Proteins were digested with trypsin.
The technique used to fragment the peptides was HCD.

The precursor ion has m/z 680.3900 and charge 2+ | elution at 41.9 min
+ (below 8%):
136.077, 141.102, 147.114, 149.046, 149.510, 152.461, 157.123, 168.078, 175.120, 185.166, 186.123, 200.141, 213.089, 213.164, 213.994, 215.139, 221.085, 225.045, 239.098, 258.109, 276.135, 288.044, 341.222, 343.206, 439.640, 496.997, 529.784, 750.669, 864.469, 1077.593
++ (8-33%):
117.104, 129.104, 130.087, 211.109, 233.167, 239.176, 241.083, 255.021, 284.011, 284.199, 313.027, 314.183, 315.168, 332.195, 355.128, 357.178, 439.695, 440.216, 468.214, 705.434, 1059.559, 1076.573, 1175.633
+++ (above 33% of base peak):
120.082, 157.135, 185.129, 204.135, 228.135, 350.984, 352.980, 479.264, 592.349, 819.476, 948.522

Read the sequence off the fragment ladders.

A neutral mass of 1358.765 Da follows from the precursor at m/z 680.3900 with charge 2+.

From a start of water plus a proton (19.018), the y ions read from the C-terminal end:
y1 147.114: +128.096 = K
y2 204.135: +57.021 = G
y3 332.195: +128.060 = Q
y4 479.264: +147.069 = F
y5 592.349: +113.085 = L/I
y6 705.434: +113.085 = L/I
y7 819.476: +114.042 = N
y8 948.522: +129.046 = E
y9 1076.573: +128.051 = Q
Gap between the last y ion and the whole peptide (MH+): 283.20 = a gap (residues unknown)

b-ion ladder, read starting at the N-terminus, from a single proton (1.007):
b2 185.129: +184.122 = a gap that could be A + L/I
b3 284.199: +99.070 = V

The steps fix <gap 184.122>VQENLLFQGK, where a mass stands for residues that they leave open. Leu and Ile weigh the same, so both are written L.

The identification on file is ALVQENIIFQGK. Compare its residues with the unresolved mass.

AL weighs 184.121, for the gap of 184.122.
Whole peptide: calculated 1358.756 Da, measured 1358.765.

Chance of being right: 0.99
Identified fragments:
120.082 imm F
129.104 y1-H2O
130.087 y1-NH3
147.114 y1
157.135 a2
185.129 b2
186.123 y2-H2O
200.141 int(VQ-CO)
204.135 y2
228.135 int(VQ)
258.109 int(QE)
276.135 int(FQ)
284.199 b3
314.183 y3-H2O
315.168 y3-NH3
332.195 y3
341.222 int(LVQ)
357.178 int(VQE)
479.264 y4
529.784 y9-H2O++
592.349 y5
705.434 y6
819.476 y7
948.522 y8
1059.559 y9-NH3
1076.573 y9